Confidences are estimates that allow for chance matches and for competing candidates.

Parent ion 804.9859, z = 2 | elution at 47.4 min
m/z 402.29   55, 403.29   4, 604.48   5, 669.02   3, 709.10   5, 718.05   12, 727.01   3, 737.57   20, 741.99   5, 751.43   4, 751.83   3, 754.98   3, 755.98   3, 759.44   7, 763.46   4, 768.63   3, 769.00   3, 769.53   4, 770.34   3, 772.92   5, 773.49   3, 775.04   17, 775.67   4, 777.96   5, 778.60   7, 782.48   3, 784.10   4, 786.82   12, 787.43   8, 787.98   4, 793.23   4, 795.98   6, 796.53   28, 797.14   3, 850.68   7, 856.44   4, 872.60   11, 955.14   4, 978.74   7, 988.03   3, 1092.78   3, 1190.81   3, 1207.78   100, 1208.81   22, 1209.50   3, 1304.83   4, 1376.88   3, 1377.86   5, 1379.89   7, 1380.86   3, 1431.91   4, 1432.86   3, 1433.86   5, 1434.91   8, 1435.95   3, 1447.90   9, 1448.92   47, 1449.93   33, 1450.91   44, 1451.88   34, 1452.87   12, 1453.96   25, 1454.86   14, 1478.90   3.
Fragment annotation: [(402.29, "y4"), (403.29, "y4 isotope"), (718.05, "b8++"), (737.57, "b1"), (759.44, "y7"), (850.68, "b2"), (872.60, "y8"), (978.74, "b3"), (1092.78, "b4"), (1190.81, "b5-NH3"), (1207.78, "b5"), (1208.81, "b5 isotope"), (1434.91, "b8"), (1435.95, "b8 isotope")]
Top hit: [+304.2071]-K[+304.2071]IQNDAGVR (prob. 99%)
Modified residues: a TMTpro tag on the N-terminus and a TMTpro tag on K1 | Matched intensity: 38% | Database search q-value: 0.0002 | Precursor neutral mass: 1607.957 Da | Order not shown by the fragments: A6-V8

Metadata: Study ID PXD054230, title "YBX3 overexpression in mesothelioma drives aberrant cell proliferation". Biological source: Homo sapiens. Conditions of this sample: material: cultured cells; extract: OOPS interface (RNA-bound proteins); mixed conditions: mesothelioma patient-derived cell lines 7T, 8T, 13T and healthy primary control cells. Enzyme used for proteolysis: trypsin. Acquired on Orbitrap Fusion Lumos with CID. Fragment tolerance: 0.5 m/z.